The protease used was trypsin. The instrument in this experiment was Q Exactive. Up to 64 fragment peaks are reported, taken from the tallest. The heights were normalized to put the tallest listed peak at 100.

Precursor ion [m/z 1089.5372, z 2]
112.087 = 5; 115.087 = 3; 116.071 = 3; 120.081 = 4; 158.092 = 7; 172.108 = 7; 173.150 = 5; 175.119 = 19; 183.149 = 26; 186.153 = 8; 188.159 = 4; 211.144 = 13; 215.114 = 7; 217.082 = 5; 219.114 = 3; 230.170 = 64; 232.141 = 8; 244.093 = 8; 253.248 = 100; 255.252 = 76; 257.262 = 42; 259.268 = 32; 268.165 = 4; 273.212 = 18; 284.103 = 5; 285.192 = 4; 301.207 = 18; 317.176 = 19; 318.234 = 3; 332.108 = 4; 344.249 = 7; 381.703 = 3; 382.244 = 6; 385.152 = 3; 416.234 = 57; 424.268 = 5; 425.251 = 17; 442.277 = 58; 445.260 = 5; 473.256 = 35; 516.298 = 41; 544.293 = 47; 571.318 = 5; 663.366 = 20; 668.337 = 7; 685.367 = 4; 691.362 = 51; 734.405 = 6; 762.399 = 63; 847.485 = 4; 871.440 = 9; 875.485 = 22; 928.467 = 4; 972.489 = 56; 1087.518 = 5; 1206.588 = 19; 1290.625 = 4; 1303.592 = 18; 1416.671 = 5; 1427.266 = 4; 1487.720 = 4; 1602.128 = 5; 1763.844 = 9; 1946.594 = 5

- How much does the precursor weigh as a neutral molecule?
  2177.060 Da, where the mass equals 2 times (m/z − 1.00728).

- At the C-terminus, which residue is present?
  Arginine [R].

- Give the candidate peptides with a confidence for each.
  [TMT6plex]-ADGAFAISEDTWNEPIGR
Match probability: 99%

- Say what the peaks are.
  230.170 (whole tag), 762.399 (b6), 442.277 (y4), 416.234 (b2), 972.489 (y8), 691.362 (b5), 544.293 (b4), 516.298 (a4), 473.256 (b3), 183.149 (int PI-CO), 875.485 (b7), 663.366 (a5), 1206.588 (b10), 175.119 (y1), 301.207 (b1), 273.212 (a1), 1303.592 (y11), 425.251 (y4-NH3), 211.144 (int PI), 871.440 (y7), 244.093 (int NE), 232.141 (y2), 158.092 (y1-NH3), 215.114 (y2-NH3), 668.337 (y6-NH3), 734.405 (a6), 1416.671 (y12), 112.087 (R-NH3 immonium), 424.268 (y4-H2O), 571.318 (y5), 217.082 (int SE), 445.260 (a3), 1087.518 (y9), 268.165 (int PIG), 332.108 (int SED), 120.081 (F immonium), 1487.720 (y13), 685.367 (y6), 847.485 (a7), 219.114 (int AF)

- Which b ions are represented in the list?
  b1, b2, b3, b4, b5, b6, b7 and b10.

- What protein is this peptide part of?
  Endoplasmin homolog (KIW84_060072, A0A9D4VYL1, Pisum sativum), residues 229 to 246.

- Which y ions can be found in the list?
  y1, y2, y4, y5, y6, y7, y8, y9, y11, y12 and y13.